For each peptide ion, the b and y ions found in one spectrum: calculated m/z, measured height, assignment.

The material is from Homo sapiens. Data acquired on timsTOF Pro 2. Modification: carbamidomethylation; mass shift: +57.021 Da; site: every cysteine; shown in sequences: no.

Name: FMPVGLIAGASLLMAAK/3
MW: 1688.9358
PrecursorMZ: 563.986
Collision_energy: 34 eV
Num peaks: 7
475.237 999 b4
533.312 539 y5
646.396 303 y6
733.428 763 y7
861.486 965 y9
932.523 460 y10
1215.713 101 y13

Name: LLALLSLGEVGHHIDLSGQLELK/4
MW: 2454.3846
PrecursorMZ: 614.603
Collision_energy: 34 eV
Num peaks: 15
227.175 402 b2
298.213 381 b3
502.324 389 y4
630.382 555 y5
687.404 416 y6
773.423 659 y14++
774.436 562 y7
781.518 500 b8
866.455 472 y16++
887.520 472 y8
922.997 999 y17++
966.513 291 y18++
1023.055 534 y19++
1115.631 62 y10
1252.690 354 y11

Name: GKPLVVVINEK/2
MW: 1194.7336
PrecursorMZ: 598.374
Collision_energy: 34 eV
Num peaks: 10
276.155 492 y2
283.176 691 b3
390.198 242 y3
503.282 691 y4
602.351 705 y5
693.466 514 b7
701.419 705 y6
800.488 999 y7
913.572 779 y8
1010.624 757 y9

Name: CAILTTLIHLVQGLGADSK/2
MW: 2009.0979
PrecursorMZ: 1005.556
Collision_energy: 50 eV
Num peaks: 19
345.159 611 b3
477.230 999 y5
559.291 554 b5
647.336 223 y7
660.339 687 b6
773.423 255 b7
775.394 509 y8
874.463 395 y9
886.507 375 b8
987.547 522 y10
1023.566 242 b9
1124.606 356 y11
1136.650 312 b10
1235.718 242 b11
1237.690 636 y12
1350.774 312 y13
1363.777 153 b12
1451.822 477 y14
1552.869 382 y15

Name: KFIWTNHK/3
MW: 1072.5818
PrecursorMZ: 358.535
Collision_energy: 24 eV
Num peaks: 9
284.172 314 y2
389.255 335 b3
395.716 24 b6++
398.215 152 y3
499.262 267 y4
575.334 110 b4
676.382 107 b5
685.342 999 y5
798.426 191 y6

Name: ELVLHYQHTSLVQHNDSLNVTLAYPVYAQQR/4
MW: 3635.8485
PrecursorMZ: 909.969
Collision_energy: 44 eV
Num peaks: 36
303.178 219 y2
342.202 211 b3
431.233 207 y7++
431.236 182 y3
502.273 165 y4
512.764 351 y8++
561.291 571 b9++
592.345 173 b5
604.807 109 b10++
661.349 282 b11++
665.337 205 y5
710.883 121 b12++
755.409 148 b6
764.405 196 y6
774.912 217 b13++
843.442 144 b14++
861.458 999 y7
883.467 136 b7
900.463 132 b15++
957.977 159 b16++
976.497 86 y17++
1001.492 253 b17++
1024.521 102 y8
1045.027 207 y18++
1058.035 230 b18++
1095.558 186 y9
1115.056 113 b19++
1164.590 456 b20++
1208.642 255 y10
1215.114 142 b21++
1258.648 153 y22++
1271.656 213 b22++
1307.175 311 b23++
1309.690 165 y11
1388.706 146 b24++
1548.817 46 b13

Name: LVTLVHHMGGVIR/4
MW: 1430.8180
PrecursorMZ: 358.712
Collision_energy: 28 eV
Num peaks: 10
288.203 309 y2
387.271 368 y3
444.293 313 y4
453.740 672 y8++
466.263 440 b8++
501.314 613 y5
632.355 559 y6
769.414 999 y7
906.473 472 y8
1005.541 232 y9

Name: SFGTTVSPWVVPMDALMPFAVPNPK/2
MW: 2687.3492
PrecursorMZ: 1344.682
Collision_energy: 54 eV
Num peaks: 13
393.177 999 b4
455.261 551 y4
554.330 803 y5
593.293 495 b6
680.325 878 b7
772.435 784 y7
869.488 327 y8
963.457 700 b9
1062.526 579 b10
1113.613 915 y10
1161.594 738 b11
1527.770 177 y14
1626.838 598 y15

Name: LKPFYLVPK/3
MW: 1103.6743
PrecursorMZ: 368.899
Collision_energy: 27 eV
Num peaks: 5
244.166 763 y2
339.239 999 b3
343.234 634 y3
456.318 440 y4
649.371 623 b5

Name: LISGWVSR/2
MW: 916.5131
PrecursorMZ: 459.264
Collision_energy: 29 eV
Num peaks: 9
227.175 12 b2
262.151 35 y2
314.207 17 b3
361.219 36 y3
371.229 18 b4
547.299 25 y4
604.320 122 y5
691.352 999 y6
804.436 102 y7

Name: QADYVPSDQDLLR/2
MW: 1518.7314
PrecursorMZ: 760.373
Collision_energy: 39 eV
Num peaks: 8
478.193 254 b4
577.262 357 b5
644.373 326 y5
761.346 781 b7
846.432 98 y7
943.484 999 y8
1042.553 626 y9
1320.643 347 y11

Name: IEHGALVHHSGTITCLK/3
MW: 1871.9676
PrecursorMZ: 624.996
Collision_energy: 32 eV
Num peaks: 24
380.193 542 b3
420.228 999 y3
497.764 418 b9++
508.763 581 y9++
521.275 263 y4
541.281 45 b10++
569.791 537 b11++
577.293 378 y10++
621.336 283 b6
634.359 661 y5
718.888 542 y13++
720.404 268 b7
727.381 388 b14++
735.407 522 y6
747.398 408 y14++
792.428 189 y7
807.396 542 b15++
815.928 646 y15++
857.463 561 b8
863.938 452 b16++
879.460 288 y8
880.449 507 y16++
1016.519 363 y9
1153.578 204 y10

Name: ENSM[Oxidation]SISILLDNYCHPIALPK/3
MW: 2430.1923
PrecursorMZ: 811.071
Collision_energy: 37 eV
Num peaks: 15
319.715 999 y6++
428.287 608 y4
468.260 354 y8++
541.371 385 y5
638.424 881 y6
777.411 552 y13++
878.392 571 b8
897.395 620 b15++
991.477 565 b9
1002.464 546 b17++
1037.982 596 b18++
1098.576 298 y9
1143.051 496 b20++
1151.582 465 y20++
1496.694 130 b13

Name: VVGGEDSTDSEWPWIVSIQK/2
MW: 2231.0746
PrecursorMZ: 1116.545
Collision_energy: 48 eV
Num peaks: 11
475.287 903 y4
557.257 807 b6
574.356 836 y5
860.363 999 b9
873.519 394 y7
947.395 855 b10
970.572 663 y8
1076.438 451 b11
1156.651 259 y9
1262.517 605 b12
1372.726 384 y11